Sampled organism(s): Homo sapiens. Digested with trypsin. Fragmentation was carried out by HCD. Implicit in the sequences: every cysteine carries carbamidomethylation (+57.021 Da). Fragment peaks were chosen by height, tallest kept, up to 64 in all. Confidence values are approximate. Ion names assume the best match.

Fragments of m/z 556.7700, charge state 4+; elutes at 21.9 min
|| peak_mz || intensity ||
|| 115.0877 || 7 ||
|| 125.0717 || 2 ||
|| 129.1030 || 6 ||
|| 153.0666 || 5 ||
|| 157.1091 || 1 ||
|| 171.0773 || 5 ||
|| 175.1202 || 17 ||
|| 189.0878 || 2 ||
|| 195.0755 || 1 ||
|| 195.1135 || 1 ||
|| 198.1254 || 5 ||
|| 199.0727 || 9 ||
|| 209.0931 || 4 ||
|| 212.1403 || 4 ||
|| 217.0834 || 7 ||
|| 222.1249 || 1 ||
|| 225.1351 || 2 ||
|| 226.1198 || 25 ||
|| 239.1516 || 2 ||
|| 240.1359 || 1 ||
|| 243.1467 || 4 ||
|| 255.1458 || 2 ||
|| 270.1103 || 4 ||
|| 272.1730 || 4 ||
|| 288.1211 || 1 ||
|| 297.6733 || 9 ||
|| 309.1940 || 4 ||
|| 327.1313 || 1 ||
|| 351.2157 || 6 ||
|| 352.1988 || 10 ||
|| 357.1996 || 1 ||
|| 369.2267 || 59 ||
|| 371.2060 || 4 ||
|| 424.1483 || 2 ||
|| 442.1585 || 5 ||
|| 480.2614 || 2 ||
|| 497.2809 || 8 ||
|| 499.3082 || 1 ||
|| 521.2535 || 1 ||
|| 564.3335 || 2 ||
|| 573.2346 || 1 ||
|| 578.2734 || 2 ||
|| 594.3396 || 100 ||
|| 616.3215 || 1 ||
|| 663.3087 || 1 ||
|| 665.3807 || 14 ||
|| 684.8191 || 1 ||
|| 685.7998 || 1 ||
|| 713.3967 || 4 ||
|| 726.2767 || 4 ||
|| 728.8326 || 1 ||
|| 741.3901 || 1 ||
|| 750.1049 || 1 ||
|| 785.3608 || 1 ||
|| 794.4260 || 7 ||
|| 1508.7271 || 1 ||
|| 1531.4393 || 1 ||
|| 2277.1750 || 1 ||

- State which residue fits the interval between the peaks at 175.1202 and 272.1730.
  A gap of 97.0528 fits proline (P), residue mass 97.0528.

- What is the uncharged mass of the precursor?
  The calculation (m/z − 1.00728) × 4 returns 2223.051 Da.

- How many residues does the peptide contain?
  Peptide length = 22 residues.

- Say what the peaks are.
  {"y1": 175.1202, "y2": 272.1730, "y3": 369.2267, "y4": 497.2809, "y5": 594.3396, "y5++": 297.6733, "y6": 665.3807, "y7": 794.4260, "b2": 243.1467, "b3": 371.2060, "b10++": 521.2535, "b12++": 578.2734, "y1-H2O": 157.1091, "y2-NH3": 255.1458, "y3-H2O": 351.2157, "y3-NH3": 352.1988, "y4-NH3": 480.2614, "b2-H2O": 225.1351, "b2-NH3": 226.1198, "b14-H2O++": 663.3087, "int. ST-H2O": 171.0773, "int. ST": 189.0878, "int. PP": 195.1135, "int. SE-H2O": 199.0727, "int. SE": 217.0834, "int. PGN(deam)": 270.1103, "int. SEA": 288.1211, "int. PGN(deam)G": 327.1313, "int. PGN(deam)GD": 442.1585}

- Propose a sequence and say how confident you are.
  NKQKTPGN(deam)GDGGSTSEAPQPPR (fairly high)

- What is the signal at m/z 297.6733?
  m/z 297.6733: y5++, the last 5 residues (PQPPR), charge 2+.

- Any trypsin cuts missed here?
  The sequence shows 2: after K2 and K4.

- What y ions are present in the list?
  y1, y2, y3, y4, y5, y6 and y7.